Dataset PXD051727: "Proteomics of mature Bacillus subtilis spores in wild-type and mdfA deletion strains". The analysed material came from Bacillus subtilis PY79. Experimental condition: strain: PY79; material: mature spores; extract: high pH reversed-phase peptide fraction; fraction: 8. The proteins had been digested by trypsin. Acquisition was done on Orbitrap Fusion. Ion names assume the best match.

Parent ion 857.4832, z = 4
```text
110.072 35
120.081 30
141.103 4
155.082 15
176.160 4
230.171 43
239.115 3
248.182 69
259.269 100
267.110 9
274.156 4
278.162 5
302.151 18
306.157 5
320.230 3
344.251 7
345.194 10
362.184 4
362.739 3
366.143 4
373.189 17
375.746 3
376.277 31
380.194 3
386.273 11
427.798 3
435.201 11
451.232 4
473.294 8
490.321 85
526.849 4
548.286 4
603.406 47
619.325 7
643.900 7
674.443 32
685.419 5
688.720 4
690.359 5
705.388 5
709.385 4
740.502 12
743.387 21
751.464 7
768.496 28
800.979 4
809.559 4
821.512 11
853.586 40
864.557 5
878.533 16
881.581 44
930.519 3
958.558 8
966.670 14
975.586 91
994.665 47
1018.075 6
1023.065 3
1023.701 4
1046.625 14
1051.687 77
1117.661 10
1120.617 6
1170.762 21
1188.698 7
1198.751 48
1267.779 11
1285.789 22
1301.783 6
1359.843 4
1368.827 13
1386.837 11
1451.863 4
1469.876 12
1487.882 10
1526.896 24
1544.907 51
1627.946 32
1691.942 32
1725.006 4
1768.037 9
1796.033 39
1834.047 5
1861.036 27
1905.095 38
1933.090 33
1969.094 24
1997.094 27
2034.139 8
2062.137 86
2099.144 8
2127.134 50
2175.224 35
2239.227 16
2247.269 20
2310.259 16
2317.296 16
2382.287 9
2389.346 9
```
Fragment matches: 376.28 y1+ +K(+229.16) | 490.32 y2+ +N | 603.41 y3+ +I | 674.44 y4+ +A | 821.51 y5+ +F | 878.53 y6+ +G | 975.59 y7+ +P | 1046.63 y8+ +A | 1117.66 y9+ +A | 1188.70 y10+ +A | 1301.78 y11+ +L | 386.27 b1+ +(+229.16)-R | 768.50 b5+ | 881.58 b6+ +I | 994.67 b7+ +L | 1051.69 b8+ +G | 1198.75 b9+ +F | 1285.79 b10+ +S | 1386.84 b11+ +T | 1487.88 b12+ +T | 1544.91 b13+ +G | 1691.94 b14+ +M(+15.99) | 930.52 b16++ +PA | 1997.09 b17+ +H | 709.39 b18+++ +E | 2239.23 b19+ +L | 2310.26 b20+ +A | 473.29 y2-NH3+ | 958.56 y7-NH3+ | 751.46 b5-NH3+ | 375.75 b5-H2O++ | 864.56 b6-NH3+ | 1267.78 b10-H2O+ | 1368.83 b11-H2O+ | 1469.88 b12-H2O+ | 1526.90 b13-H2O+ | 1627.95 b14-CH4SO+ | 1725.01 b15-CH4SO+ | 1796.03 b16-CH4SO+ | 1933.09 b17-CH4SO+ | 2062.14 b18-CH4SO+ | 2175.22 b19-CH4SO+ | 2317.30 b21-CH4SO+ | 740.50 a5+ | 853.59 a6+ | 966.67 a7+ | 1170.76 a9+ | 1969.09 a17+ | 155.08 int. PG | 239.12 int. HE-CO | 267.11 int. HE | 302.15 int. PGF | 306.16 int. PAH | 362.18 int. HEL-H2O | 373.19 int. APGF | 380.19 int. HEL | 435.20 int. PAHE | 451.23 int. AHEL | 548.29 int. PAHEL | 619.33 int. PAHELA | 110.07 imm H | 120.08 imm F | 230.17 cleaved tag
Rank 1: (+229.16)-RPLATILGFSTTGM(+15.99)PAHELAAAPGFAINK(+229.16)
Reliability: 0.99
Modifications: a TMT 6/10/11-plex tag on the N-terminus, oxidation on M14 and a TMT 6/10/11-plex tag on K29
Chemical formula: C150[13C]8H254N38[15N]2O42S
Calculated monoisotopic mass: 3425.8899 Da
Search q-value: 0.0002
Protein match: Acetyl-CoA acetyltransferase (mmgA, P45855)
Position in protein: 271-299
Measured neutral mass: 3425.904 Da